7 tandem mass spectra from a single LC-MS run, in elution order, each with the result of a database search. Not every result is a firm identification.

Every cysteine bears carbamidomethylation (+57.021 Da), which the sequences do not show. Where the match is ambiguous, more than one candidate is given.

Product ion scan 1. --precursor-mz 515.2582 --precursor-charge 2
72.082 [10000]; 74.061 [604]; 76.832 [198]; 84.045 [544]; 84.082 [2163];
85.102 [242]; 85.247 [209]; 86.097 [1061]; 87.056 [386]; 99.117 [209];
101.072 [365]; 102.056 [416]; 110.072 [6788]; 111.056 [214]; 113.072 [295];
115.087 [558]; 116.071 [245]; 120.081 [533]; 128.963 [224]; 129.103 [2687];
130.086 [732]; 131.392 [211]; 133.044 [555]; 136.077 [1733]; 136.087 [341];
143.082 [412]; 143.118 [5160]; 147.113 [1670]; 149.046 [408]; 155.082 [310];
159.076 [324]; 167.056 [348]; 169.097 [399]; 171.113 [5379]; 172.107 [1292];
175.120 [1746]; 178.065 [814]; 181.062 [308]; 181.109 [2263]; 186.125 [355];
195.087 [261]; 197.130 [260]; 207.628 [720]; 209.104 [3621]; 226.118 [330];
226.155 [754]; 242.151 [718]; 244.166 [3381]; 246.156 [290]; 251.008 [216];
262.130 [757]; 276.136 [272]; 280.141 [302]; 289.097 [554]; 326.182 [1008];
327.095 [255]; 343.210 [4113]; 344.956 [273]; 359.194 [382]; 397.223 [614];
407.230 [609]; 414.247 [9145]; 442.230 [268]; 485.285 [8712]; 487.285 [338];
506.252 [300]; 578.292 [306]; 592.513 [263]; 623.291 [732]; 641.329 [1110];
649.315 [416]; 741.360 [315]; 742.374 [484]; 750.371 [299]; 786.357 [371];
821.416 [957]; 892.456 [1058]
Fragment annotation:
y1	147.113
y2	244.166
y3	407.230
y5	578.292
y7	750.371
y8	821.416
y9	892.456
b2	209.104
b3	280.141
b7	623.291
b8	786.357
y1-H2O	129.103
y1-NH3	130.086
y2-H2O	226.155
b3-H2O	262.130
a2	181.109
precursor-H2O 2+	506.252
immonium T	74.061
immonium K-NH3	84.082
immonium N	87.056
immonium H	110.072
immonium Y	136.077
Likeliest peptide: HAATAGNYPK - almost certain, 99%

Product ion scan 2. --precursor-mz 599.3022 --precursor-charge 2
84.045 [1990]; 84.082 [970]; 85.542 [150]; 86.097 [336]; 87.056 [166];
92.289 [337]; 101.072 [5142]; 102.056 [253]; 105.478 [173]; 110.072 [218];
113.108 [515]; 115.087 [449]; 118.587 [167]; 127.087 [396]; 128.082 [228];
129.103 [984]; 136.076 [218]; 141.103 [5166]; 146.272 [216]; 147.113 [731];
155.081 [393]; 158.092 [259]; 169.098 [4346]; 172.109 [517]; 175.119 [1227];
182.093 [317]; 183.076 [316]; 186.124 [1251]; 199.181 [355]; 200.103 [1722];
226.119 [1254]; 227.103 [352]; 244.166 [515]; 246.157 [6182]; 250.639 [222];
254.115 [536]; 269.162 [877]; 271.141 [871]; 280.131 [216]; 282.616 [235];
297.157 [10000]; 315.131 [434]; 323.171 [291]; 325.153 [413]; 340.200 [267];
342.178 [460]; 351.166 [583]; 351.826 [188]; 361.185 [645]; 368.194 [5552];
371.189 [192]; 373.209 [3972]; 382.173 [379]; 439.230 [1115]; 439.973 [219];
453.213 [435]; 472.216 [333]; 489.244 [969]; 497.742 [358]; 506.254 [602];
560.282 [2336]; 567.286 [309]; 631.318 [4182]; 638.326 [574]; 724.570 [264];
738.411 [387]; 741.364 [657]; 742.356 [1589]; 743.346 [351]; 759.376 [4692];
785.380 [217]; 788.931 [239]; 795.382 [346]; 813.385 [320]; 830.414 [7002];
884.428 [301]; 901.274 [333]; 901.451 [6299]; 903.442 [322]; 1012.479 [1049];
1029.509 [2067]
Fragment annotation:
y1	175.119
y2	246.157
y3	361.185
y4	489.244
y5	560.282
y6	631.318
y7	759.376
y8	830.414
y9	901.451
y10	1029.509
b2	169.098
b3	297.157
b4	368.194
b5	439.230
b6	567.286
b7	638.326
y1-NH3	158.092
y4-NH3	472.216
y7-H2O	741.364
y7-NH3	742.356
y7-H2O 2+	371.189
y8-NH3	813.385
y9-NH3	884.428
y10-NH3	1012.479
y10-H2O 2+	506.254
b3-NH3	280.131
b4-NH3	351.166
a2	141.103
a3	269.162
a4	340.200
AQ-CO internal	172.109
AQ internal	200.103
AQA internal	271.141
AQD internal	315.131
AQAA internal	342.178
immonium Q-NH3	84.045
immonium Q	101.072
Likeliest peptide: (+26.02)-AAQAAQAAQDAR - highly likely, 85%; something else - less likely, 15%

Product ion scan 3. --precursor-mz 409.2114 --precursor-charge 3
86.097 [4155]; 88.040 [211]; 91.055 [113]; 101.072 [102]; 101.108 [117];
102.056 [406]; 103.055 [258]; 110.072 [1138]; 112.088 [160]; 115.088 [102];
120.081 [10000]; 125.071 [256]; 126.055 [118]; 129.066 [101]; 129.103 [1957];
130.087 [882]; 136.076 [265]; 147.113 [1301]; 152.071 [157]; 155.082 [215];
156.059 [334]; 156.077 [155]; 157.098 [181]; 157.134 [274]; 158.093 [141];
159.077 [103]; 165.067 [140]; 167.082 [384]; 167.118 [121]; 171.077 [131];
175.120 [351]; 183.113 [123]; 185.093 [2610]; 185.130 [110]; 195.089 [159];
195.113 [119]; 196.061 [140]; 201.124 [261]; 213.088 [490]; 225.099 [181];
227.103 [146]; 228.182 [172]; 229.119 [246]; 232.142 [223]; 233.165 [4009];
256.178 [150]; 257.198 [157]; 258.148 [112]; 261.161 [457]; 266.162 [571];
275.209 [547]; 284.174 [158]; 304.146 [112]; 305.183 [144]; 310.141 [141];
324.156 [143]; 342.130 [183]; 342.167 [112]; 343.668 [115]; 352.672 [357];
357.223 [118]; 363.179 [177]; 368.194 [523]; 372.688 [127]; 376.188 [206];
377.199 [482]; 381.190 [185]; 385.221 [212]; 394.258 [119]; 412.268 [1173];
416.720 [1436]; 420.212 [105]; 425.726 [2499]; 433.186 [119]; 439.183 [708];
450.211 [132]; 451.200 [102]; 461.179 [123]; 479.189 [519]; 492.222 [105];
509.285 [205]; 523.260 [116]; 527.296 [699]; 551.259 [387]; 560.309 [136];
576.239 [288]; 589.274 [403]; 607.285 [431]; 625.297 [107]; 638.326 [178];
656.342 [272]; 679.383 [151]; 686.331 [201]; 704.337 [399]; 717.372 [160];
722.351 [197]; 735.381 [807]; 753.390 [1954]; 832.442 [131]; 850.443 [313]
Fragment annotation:
y1	147.113
y2	275.209
y3	412.268
y4	527.296
y5	656.342
y6	753.390
y6 2+	377.199
y7	850.443
y7 2+	425.726
b2	261.161
b3	376.188
y1-H2O	129.103
y1-NH3	130.087
y2-H2O	257.198
y3-H2O	394.258
y4-H2O	509.285
y5-H2O	638.326
y6-H2O	735.381
y6-H2O 2+	368.194
y7-H2O 2+	416.720
a2	233.165
PP-CO internal	167.118
DP-CO internal	185.093
PP internal	195.113
ID-CO internal	201.124
DP internal	213.088
PE internal	227.103
ID internal	229.119
HK internal	266.162
DPP internal	310.141
PPE internal	324.156
PEN(+0.98) internal	342.130
N(+0.98)HK internal	381.190
DPPE internal	439.183
PEN(+0.98)H internal	479.189
PPEN(+0.98)H internal	576.239
PEN(+0.98)HK internal	607.285
PPEN(+0.98)HK internal	704.337
immonium L/I	86.097
immonium D	88.040
immonium K	101.108
immonium E	102.056
immonium H	110.072
immonium F	120.081
Likeliest peptide: FIDPPEN(+0.98)HKK - almost certain, 99%

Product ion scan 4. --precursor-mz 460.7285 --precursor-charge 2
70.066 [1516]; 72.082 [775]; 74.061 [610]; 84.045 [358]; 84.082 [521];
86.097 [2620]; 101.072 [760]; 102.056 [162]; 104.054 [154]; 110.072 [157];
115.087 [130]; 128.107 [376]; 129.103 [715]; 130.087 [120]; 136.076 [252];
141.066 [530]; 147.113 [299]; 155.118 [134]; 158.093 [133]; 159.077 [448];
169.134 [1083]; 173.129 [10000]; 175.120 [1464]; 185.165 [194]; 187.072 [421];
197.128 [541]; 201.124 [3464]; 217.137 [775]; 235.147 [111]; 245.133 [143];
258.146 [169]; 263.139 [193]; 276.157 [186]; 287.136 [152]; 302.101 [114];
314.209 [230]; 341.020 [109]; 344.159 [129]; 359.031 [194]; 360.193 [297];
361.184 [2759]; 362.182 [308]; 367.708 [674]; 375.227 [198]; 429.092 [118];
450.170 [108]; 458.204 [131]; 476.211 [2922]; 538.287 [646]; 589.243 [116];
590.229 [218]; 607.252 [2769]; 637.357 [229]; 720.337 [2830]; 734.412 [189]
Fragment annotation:
y1	175.120
y3	361.184
y4	476.211
y5	607.252
y6	720.337
b2	201.124
b3	314.209
y1-NH3	158.093
y2-NH3	287.136
y3-NH3	344.159
y4-H2O	458.204
y5-H2O	589.243
y5-NH3	590.229
a1	74.061
a2	173.129
GE-CO internal	159.077
GE internal	187.072
IM-CO internal	217.137
IM internal	245.133
N(+0.98)GE internal	302.101
immonium V	72.082
immonium E-H2O	84.045
immonium L/I	86.097
immonium E	102.056
immonium M	104.054
Likeliest peptide: TVIMN(+0.98)GER - almost certain, 99%

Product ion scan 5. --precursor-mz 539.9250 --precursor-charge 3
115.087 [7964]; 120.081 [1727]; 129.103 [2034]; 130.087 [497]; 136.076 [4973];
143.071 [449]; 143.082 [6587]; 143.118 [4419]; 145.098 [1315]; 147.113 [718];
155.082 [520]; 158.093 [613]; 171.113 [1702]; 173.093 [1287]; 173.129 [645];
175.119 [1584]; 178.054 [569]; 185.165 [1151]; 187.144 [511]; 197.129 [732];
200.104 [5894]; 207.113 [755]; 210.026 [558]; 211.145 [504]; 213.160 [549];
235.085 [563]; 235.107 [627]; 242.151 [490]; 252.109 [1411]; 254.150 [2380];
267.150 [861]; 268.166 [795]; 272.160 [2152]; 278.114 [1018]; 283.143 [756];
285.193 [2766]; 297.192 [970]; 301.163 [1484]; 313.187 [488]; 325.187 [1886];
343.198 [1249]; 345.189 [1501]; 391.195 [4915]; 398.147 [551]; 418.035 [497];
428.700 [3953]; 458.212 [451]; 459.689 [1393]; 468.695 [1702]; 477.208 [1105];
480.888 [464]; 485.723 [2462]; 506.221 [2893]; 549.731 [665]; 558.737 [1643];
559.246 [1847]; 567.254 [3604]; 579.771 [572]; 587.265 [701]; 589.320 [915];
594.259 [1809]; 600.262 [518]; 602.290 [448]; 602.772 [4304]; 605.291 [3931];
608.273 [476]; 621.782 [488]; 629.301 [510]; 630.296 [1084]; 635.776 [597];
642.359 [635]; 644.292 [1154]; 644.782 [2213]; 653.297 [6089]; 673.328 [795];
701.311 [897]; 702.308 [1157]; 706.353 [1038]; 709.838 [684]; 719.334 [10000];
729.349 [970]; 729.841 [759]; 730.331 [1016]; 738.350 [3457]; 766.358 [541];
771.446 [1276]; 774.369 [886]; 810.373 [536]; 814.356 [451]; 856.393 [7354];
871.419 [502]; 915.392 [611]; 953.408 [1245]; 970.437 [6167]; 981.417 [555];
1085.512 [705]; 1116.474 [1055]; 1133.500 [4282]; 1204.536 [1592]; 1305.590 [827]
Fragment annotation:
y1	175.119
y3	391.195
y4	506.221
y5	605.291
y6	719.334
y7	856.393
y7 2+	428.700
y8	970.437
y8 2+	485.723
y9	1133.500
y9 2+	567.254
y10	1204.536
y10 2+	602.772
y11	1305.590
y11 2+	653.297
y12 2+	709.838
y13 2+	738.350
b2	143.082
b3	200.104
b4	313.187
y1-NH3	158.093
y6-NH3	702.308
y8-NH3	953.408
y8-NH3 2+	477.208
y9-NH3	1116.474
y9-NH3 2+	558.737
y10-NH3 2+	594.259
y11-H2O 2+	644.292
y11-NH3 2+	644.782
y13-H2O 2+	729.349
y13-NH3 2+	729.841
a2	115.087
a4	285.193
GL-CO internal	143.118
TA-CO internal	145.098
TA-H2O internal	155.082
GL internal	171.113
TA internal	173.093
AY-CO internal	207.113
AY internal	235.107
AGL internal	242.151
NH internal	252.109
GLT-H2O internal	254.150
GLT internal	272.160
YN internal	278.114
AGLT internal	343.198
immonium Y	136.076
Likeliest peptide: AAGLTAYNHNVDTS(+27.99)R - more likely than not, 65%; AAGLTAYNHNVDT(+27.99)SR - less likely, 20%
Positional isomers that this scan does not fully resolve.

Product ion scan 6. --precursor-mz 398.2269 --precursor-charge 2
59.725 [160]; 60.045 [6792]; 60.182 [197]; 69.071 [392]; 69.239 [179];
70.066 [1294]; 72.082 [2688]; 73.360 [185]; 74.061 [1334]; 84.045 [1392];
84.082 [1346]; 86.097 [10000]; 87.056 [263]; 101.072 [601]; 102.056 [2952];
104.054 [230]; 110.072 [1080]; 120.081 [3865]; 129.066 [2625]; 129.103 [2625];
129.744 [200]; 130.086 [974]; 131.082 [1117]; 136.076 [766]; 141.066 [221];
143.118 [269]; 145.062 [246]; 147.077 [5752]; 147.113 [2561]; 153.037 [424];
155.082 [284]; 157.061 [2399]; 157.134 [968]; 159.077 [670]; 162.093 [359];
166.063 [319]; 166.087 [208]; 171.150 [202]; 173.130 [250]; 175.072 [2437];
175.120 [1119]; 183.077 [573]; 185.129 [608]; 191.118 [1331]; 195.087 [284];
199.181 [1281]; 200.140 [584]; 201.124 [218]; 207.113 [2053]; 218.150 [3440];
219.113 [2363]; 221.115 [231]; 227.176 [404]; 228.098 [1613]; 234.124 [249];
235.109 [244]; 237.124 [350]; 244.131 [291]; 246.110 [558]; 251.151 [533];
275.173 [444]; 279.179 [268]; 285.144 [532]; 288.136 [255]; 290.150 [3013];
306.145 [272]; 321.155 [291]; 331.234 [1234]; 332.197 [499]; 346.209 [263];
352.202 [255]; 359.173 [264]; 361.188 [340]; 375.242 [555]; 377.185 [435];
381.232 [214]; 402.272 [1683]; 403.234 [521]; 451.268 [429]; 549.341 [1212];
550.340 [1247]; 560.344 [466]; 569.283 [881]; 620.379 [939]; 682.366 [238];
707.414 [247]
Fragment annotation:
y1	147.113
y2	218.150
y3	331.234
y4	402.272
y5	549.341
y5 2+	275.173
y6	620.379
y7	707.414
b2	175.072
b3	246.110
y1-H2O	129.103
y1-NH3	130.086
y2-H2O	200.140
y2-NH3	201.124
b2-H2O	157.061
b3-H2O	228.098
a1	60.045
a2	147.077
SA-CO internal	131.082
SA-H2O internal	141.066
AI-CO internal	157.134
SA internal	159.077
AI internal	185.129
AF-CO internal	191.118
AF internal	219.113
SAF-H2O internal	288.136
AFA internal	290.150
SAF internal	306.145
FAI internal	332.197
SAFA internal	377.185
AFAI internal	403.234
immonium K-NH3	84.082
immonium L/I	86.097
immonium F	120.081
y5 isotope	550.340
Likeliest peptide: SSAFAIAK as its M+1 isotope - almost certain, 99%

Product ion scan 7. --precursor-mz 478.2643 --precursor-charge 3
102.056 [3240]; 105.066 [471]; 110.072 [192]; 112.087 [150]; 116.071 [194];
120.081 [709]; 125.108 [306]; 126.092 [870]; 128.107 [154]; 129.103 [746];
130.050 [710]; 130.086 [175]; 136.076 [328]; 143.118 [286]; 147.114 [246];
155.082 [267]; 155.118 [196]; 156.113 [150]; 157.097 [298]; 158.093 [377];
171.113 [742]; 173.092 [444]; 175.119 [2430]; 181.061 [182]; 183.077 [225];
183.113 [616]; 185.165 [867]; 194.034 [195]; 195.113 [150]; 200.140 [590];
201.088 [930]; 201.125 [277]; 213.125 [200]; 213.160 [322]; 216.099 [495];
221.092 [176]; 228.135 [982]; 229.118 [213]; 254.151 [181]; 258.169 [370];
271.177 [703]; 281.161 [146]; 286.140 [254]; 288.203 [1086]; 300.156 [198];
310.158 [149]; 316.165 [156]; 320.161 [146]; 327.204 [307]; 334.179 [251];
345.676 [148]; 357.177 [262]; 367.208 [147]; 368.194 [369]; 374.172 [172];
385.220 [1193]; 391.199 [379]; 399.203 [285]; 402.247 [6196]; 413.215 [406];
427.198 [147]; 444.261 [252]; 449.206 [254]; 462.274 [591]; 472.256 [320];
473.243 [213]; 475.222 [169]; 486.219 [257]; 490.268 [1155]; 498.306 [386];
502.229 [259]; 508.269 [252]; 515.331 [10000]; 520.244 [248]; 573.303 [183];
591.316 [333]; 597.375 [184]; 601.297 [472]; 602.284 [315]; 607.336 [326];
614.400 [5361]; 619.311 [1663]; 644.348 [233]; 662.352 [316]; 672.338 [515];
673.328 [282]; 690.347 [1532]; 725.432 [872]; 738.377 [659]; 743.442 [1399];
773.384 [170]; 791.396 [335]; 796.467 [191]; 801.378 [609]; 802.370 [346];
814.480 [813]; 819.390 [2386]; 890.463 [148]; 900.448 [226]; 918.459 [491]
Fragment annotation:
y1	175.119
y2	288.203
y3	402.247
y4	515.331
y4 2+	258.169
y5	614.400
y6	743.442
y7	814.480
y10 3+	367.208
b1	171.113
b2	334.179
b3	391.199
b4	490.268
b5	619.311
b5 2+	310.158
b6	690.347
b6 2+	345.676
b7	819.390
b8	918.459
b10 2+	573.303
y1-NH3	158.093
y2-NH3	271.177
y3-NH3	385.220
y4-NH3	498.306
y5-NH3	597.375
y6-H2O	725.432
y7-H2O	796.467
b2-H2O	316.165
b3-NH3	374.172
b4-NH3	473.243
b5-H2O	601.297
b5-NH3	602.284
b6-H2O	672.338
b7-H2O	801.378
b7-NH3	802.370
b8-H2O	900.448
a1	143.118
a4	462.274
a5	591.316
a6	662.352
a7	791.396
a8	890.463
GV-CO internal	129.103
GV internal	157.097
EA-CO internal	173.092
EA-H2O internal	183.077
VI-CO internal	185.165
IN-CO internal	200.140
EA internal	201.088
VE-CO internal	201.125
VI internal	213.160
YG internal	221.092
IN internal	228.135
VE internal	229.118
GVE internal	286.140
VEA internal	300.156
YGV internal	320.161
VIN internal	327.204
GVEA internal	357.177
YGVE internal	449.206
immonium E	102.056
immonium R-NH3	112.087
immonium Y	136.076
Likeliest peptide: (+42.01)-KYGVEAEVINLR - highly likely, 90%

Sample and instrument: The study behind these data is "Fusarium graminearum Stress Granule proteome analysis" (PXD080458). Taxon: Fusarium graminearum. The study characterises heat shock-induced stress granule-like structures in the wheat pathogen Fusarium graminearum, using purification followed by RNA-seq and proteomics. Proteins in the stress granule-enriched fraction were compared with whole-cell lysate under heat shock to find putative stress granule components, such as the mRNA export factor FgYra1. Sample details: extract: stress granule-enriched fraction. The protease used was trypsin. Acquired on Q Exactive.